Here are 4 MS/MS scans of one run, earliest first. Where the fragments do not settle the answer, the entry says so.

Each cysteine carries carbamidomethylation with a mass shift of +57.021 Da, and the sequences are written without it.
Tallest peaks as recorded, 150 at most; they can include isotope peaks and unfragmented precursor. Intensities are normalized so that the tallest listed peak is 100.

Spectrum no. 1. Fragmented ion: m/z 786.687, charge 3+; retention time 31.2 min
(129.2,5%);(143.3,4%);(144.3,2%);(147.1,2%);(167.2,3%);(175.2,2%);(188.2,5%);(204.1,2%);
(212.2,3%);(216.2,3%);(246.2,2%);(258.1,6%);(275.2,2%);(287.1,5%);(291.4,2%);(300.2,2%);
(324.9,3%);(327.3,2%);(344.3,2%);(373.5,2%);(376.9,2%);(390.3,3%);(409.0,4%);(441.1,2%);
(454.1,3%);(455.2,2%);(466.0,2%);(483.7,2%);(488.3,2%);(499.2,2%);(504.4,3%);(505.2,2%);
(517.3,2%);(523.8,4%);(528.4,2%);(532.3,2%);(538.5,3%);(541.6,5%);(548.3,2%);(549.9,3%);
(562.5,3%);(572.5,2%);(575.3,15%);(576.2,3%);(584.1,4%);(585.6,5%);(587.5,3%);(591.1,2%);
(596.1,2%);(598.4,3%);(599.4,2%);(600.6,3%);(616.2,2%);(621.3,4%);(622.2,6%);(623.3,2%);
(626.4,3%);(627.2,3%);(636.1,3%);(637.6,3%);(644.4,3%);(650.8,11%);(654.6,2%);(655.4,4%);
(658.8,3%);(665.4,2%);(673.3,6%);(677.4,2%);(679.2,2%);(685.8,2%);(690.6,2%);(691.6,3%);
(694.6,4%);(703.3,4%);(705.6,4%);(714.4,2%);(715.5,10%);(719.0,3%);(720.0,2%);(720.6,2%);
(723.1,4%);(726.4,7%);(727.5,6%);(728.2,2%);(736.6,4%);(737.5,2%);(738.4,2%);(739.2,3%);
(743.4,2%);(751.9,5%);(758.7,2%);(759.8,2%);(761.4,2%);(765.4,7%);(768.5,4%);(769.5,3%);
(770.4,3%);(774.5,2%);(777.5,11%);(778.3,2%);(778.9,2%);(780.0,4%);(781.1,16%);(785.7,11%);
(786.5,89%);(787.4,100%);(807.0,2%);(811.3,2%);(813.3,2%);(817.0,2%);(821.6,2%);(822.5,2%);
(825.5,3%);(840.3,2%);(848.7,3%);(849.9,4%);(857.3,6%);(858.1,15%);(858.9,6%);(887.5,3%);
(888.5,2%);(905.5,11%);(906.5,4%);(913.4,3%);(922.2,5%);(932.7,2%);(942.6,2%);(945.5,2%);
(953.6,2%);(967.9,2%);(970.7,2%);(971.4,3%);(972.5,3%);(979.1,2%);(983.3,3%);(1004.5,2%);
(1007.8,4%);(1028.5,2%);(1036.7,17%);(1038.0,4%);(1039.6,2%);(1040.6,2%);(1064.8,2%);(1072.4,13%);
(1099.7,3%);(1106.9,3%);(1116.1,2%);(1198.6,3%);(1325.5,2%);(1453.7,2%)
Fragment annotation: none
Peptide call: unknown
Precursor neutral mass: 2357.039 Da

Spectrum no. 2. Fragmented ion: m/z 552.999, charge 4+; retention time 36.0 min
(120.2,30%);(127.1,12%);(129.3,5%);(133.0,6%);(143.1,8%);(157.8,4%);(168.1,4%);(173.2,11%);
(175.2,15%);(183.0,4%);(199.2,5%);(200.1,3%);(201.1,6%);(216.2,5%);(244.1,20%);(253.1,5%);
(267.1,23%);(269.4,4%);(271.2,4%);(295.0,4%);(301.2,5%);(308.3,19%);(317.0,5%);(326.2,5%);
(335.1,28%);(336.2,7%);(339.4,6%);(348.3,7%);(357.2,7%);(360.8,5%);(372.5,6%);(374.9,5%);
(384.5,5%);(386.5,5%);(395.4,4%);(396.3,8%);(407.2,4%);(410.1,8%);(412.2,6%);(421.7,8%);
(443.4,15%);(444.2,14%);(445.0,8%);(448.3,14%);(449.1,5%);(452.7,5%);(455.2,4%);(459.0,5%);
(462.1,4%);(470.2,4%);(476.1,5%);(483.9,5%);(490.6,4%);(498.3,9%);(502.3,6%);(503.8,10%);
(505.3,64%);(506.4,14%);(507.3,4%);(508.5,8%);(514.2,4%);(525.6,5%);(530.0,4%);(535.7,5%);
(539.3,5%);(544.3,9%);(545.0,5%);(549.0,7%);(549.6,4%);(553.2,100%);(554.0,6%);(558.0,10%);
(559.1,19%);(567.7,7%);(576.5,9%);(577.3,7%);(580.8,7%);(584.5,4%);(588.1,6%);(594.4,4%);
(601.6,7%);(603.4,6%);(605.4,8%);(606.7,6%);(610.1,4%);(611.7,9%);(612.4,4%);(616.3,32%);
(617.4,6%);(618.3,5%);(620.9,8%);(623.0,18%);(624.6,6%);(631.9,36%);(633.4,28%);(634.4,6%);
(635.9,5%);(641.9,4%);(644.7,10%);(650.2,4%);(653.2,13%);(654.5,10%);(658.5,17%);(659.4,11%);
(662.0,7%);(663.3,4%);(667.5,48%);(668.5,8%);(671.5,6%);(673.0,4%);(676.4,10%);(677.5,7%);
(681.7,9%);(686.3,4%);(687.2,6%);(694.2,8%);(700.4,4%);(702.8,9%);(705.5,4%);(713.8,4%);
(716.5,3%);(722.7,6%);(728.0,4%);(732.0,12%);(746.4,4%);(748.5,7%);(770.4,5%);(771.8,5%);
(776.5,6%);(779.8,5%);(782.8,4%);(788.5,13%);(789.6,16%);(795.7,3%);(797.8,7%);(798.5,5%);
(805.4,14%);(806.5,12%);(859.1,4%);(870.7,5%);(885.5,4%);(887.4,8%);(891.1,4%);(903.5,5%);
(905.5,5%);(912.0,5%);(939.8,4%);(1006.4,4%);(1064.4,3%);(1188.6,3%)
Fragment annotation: 120.2 immonium F, 175.2 y1, 267.1 a2, 335.1 y2, 448.3 y3, 503.8 b8^2, 505.3 y4, 506.4 y4 isotope, 616.3 y5-NH3, 617.4 y5-NH3 isotope, 631.9 b11^2, 633.4 y5, 634.4 y5 isotope, 667.5 b12^2, 702.8 b13^2, 805.4 y7, 1006.4 b8
Peptide call: FFDDHKTN(+0.98)GAQAAGDQGLCR 0.85
Bonds covered: 9 of 19 | Taxon: Methylorubrum extorquens | Precursor neutral mass: 2207.967 Da | Order taken from the database: F1-N8, G9-Q11, G14-D15

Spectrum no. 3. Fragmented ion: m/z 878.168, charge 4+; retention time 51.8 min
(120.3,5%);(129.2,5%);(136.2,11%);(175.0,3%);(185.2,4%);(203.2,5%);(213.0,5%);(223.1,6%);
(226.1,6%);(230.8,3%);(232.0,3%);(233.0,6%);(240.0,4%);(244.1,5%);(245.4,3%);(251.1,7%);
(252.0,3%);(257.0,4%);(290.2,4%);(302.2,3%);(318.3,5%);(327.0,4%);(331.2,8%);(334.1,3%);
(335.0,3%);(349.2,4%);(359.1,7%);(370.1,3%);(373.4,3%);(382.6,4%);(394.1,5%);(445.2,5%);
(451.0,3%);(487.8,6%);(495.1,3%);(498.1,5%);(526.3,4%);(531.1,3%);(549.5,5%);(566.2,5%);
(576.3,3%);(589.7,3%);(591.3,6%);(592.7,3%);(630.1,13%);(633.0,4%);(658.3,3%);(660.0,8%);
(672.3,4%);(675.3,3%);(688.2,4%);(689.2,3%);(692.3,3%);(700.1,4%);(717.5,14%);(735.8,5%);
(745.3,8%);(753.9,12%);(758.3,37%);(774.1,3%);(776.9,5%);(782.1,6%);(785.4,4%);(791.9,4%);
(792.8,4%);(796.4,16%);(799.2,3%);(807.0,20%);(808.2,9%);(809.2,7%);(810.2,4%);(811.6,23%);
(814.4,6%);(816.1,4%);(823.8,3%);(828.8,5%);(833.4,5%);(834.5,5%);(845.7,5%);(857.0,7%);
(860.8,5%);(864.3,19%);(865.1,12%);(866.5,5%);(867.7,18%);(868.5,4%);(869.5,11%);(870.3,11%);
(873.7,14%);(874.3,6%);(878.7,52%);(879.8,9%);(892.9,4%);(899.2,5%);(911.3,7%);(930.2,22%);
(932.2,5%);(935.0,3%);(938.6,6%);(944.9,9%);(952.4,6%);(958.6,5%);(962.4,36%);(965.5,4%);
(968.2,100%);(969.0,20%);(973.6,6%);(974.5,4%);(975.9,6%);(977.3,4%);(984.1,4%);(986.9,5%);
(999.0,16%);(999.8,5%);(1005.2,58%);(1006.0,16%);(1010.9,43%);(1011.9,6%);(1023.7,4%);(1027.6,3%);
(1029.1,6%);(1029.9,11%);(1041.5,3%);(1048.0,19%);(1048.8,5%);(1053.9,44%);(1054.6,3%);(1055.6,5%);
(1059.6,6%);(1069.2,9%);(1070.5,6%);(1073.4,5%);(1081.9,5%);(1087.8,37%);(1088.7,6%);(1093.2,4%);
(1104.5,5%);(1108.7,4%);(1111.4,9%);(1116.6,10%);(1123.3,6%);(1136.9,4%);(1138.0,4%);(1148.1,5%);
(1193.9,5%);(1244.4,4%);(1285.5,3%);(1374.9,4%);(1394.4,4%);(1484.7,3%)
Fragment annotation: 136.2 immonium Y, 223.1 a2, 244.1 y2, 251.1 b2, 331.2 y3, 630.1 y18^3, 717.5 y7, 758.3 y22^3, 796.4 y23^3, 864.3 y17^2, 867.7 y25^3, 873.7 precursor-H2O^4, 968.2 y28^3, 973.6 y9, 974.5 y9 isotope, 1010.9 y29^3, 1053.9 y30^3
Peptide call: YSTEQN(+0.98)GEDVNSKGICPAALGTKDQQPAAFSPK 0.45 or YSTEQNGEDVN(+0.98)SKGICPAALGTKDQQPAAFSPK 0.25 or YSTEQNGEDVNSKGICPAALGTKDQ(+0.98)QPAAFSPK 0.05
The fragments leave the site open.
Precursor neutral mass: 3508.643 Da

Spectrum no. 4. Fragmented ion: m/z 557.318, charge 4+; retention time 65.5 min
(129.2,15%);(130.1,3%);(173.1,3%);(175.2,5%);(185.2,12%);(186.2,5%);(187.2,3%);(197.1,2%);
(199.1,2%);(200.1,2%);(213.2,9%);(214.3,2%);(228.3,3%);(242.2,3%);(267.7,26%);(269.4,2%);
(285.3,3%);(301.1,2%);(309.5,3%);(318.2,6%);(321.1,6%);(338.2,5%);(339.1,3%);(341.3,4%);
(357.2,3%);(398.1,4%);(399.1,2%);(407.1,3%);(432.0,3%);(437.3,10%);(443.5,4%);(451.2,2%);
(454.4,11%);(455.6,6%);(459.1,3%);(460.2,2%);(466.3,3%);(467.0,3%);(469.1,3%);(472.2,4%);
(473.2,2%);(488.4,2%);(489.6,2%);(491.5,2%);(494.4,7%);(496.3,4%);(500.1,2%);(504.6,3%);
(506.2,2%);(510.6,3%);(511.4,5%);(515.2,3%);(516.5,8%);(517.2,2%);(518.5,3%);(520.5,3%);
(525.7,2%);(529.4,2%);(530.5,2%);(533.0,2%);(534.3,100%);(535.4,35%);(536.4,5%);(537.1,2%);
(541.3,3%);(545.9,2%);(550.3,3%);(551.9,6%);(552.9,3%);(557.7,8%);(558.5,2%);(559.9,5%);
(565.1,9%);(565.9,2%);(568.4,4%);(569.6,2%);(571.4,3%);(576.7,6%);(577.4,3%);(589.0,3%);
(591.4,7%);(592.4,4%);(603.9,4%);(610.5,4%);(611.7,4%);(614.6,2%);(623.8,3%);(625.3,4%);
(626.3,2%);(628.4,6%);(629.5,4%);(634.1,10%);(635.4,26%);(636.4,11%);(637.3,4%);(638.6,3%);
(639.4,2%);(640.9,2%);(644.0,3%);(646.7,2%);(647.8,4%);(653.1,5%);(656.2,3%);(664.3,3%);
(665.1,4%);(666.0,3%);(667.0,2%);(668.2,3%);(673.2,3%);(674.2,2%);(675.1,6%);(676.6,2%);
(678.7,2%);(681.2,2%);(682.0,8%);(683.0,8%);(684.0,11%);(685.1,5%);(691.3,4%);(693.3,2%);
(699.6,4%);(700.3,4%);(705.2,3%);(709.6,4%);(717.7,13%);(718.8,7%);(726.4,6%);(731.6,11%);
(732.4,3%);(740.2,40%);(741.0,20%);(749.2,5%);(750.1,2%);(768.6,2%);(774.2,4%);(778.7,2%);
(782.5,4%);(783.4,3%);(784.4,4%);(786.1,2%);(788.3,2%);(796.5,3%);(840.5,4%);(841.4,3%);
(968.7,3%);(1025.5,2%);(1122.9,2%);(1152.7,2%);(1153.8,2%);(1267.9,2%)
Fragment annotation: 185.2 a2, 213.2 b2, 267.7 y4^2, 338.2 y2, 341.3 b3, 437.3 y3, 454.4 b4, 534.3 y4, 535.4 y4 isotope, 565.1 b16^3 or y10-NH3^2, 635.4 y5, 636.4 y5 isotope, 740.2 b14^2, 840.5 b8, 841.4 b8 isotope
Peptide call: IVKLN(+0.98)DGVKLPDANITPVYR 0.90
Bonds covered: 9 of 19 | Precursor neutral mass: 2225.243 Da | Order taken from the database: I1-V2, N5-V8, K9-N14, Y19-R20

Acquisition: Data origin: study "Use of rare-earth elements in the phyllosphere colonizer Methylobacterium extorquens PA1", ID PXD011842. Organism: Methylorubrum extorquens PA1. Sample conditions: strain: PA1; material: bacterial cells; setting: in planta (Arabidopsis thaliana phyllosphere). Digest: trypsin. Spectra were acquired by HCD fragmentation; the instrument was Orbitrap Fusion. MS2 resolution: low (0.5 m/z tolerance).